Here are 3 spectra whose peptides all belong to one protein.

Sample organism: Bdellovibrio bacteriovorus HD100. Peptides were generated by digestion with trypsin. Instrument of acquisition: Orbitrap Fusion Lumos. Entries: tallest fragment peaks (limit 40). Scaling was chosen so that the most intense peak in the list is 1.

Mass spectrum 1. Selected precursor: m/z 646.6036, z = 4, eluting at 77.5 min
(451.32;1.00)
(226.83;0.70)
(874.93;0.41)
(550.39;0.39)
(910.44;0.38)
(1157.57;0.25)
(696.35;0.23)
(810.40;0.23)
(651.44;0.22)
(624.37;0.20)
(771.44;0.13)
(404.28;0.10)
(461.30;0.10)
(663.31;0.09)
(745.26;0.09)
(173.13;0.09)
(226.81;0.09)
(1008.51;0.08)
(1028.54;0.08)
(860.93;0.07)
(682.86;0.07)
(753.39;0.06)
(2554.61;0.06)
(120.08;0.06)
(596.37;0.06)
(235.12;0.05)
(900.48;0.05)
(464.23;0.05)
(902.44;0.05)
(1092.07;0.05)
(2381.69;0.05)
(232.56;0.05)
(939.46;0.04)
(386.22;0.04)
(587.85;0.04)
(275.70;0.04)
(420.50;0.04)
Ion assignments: y1 +K[+304.2071] (451.32); y2 +V (550.39); y2^2+ (275.70); y3 +T (651.44); b1 +[+304.2071]-V (404.28); b2 +G (461.30); b3 +Y (624.37); b4 +F (771.44); b5 +E (900.48); b6 +Q (1028.54); b7 +E (1157.57); b9^2+ +PH (696.35); b11^2+ +LD (810.40); b12^2+ +E (874.93); b13^2+ +A (910.44); y8-H2O^2+ (587.85); b15-H2O^2+ (1008.51); a3 (596.37); internal PH (235.12); internal PHLDEA (663.31); F immonium (120.08)
Rank 1: [+304.2071]-VGYFEQEPHLDEALTVK[+304.2071] (very strong, 99%)

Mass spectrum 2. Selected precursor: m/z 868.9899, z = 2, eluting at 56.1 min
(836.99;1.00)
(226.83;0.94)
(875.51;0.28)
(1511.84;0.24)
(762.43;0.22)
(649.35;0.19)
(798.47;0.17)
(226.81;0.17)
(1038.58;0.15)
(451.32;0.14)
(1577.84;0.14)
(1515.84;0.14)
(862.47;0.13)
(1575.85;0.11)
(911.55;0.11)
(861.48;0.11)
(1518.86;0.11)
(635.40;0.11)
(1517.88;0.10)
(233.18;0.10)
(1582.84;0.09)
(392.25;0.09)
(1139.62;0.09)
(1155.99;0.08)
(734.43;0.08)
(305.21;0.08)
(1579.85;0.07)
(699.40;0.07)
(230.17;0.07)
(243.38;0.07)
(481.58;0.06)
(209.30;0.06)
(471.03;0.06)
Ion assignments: y1 +K[+304.2071] (451.32); y3 +TM[+15.9949] (699.40); y4 +Y (862.47); b1 +[+304.2071]-S (392.25); b3 +QE (649.35); b4 +I (762.43); b5 +I (875.51); b6 +Y (1038.58); b7 +T (1139.62); y3-CH4SO (635.40); y4-CH4SO (798.47); y5-CH4SO (911.55); a4 (734.43); prec-CH4SO^2+ (836.99); tag ion (305.21)
Rank 1: [+304.2071]-SQEIIYTM[+15.9949]K[+304.2071] (very strong, 99%)

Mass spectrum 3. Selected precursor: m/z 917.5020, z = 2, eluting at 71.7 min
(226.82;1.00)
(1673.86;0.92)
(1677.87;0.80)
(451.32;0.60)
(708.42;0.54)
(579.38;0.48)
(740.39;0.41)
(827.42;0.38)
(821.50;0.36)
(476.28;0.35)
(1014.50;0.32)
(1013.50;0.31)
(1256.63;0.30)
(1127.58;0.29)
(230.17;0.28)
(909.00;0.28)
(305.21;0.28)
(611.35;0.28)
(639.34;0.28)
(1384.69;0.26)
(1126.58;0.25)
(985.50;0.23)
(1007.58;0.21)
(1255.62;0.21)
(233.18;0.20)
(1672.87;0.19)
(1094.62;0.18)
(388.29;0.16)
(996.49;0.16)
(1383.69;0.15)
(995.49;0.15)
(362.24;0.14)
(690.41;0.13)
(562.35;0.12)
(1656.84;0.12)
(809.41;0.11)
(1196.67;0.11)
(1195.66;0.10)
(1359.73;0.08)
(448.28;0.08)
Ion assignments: y1 +K[+304.2071] (451.32); y2 +Q (579.38); y3 +E (708.42); y4 +L (821.50); y5 +W (1007.58); y6 +S (1094.62); y7 +T (1195.66); b1 +[+304.2071]-G (362.24); b2 +N (476.28); b3 +Y (639.34); b4 +T (740.39); b5 +S (827.42); b6 +W (1013.50); b7 +L (1126.58); b8 +E (1255.62); b9 +Q (1383.69); y2-NH3 (562.35); y3-H2O (690.41); b5-H2O (809.41); b6-H2O (995.49); a2 (448.28); a3 (611.35); a6 (985.50); prec-NH3^2+ (909.00); tag ion (305.21); b6-H2O isotope (996.49); b6 isotope (1014.50); b7 isotope (1127.58); y7 isotope (1196.67); b8 isotope (1256.63)
Rank 1: [+304.2071]-GNYTSWLEQK[+304.2071] (very strong, 99%)

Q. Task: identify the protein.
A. Energy-dependent translational throttle protein EttA (ettA, Q6MNC7).

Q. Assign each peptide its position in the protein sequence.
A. SQEIIYTMK (2-10), VGYFEQEPHLDEALTVK (72-88), GNYTSWLEQK (246-255).

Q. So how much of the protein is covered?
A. 36 of 556 residues, which is 6%.